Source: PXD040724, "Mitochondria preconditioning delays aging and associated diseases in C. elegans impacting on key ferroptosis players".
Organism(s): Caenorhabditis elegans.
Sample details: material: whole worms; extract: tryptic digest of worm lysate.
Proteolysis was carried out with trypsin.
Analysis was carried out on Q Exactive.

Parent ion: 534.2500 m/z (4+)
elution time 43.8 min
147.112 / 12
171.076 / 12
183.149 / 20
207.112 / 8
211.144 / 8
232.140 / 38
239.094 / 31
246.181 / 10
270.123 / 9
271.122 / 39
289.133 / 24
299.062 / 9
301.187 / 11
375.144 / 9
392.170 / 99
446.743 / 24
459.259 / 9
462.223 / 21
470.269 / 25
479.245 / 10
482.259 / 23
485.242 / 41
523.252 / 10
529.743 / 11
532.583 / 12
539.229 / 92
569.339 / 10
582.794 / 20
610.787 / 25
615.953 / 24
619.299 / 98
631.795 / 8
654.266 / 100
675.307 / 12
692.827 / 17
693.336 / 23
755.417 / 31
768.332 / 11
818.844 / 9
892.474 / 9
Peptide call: C(cam)KPLEEDHKETLDFC(cam)GR
Reliability: high
Could also be: -
Theoretical neutral mass: 2132.9619 Da; Explained intensity: 41%; Cleavages seen: 6 of 16; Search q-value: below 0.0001; Source protein: T20D4.11-like domain-containing protein (CELE_D1086.3, O17725); Location: 87-103; Organism: Caenorhabditis elegans; Neutral mass: 2132.971 Da; Order not shown by the fragments: C1-K2, P3-D7, H8-L12, G16-R17
Fragment matches: 183.15 is internal PL-CO | 211.14 is internal PL | 232.14 is y2 | 270.12 is y4 2+ | 271.12 is b2-H2O | 289.13 is b2 | 375.14 is y3-NH3 | 392.17 is y3 | 529.74 is p-H2O 4+ | 532.58 is b13 3+ | 615.95 is y15 3+ | 631.80 is y10 2+ | 654.27 is y5 | 675.31 is b11-H2O 2+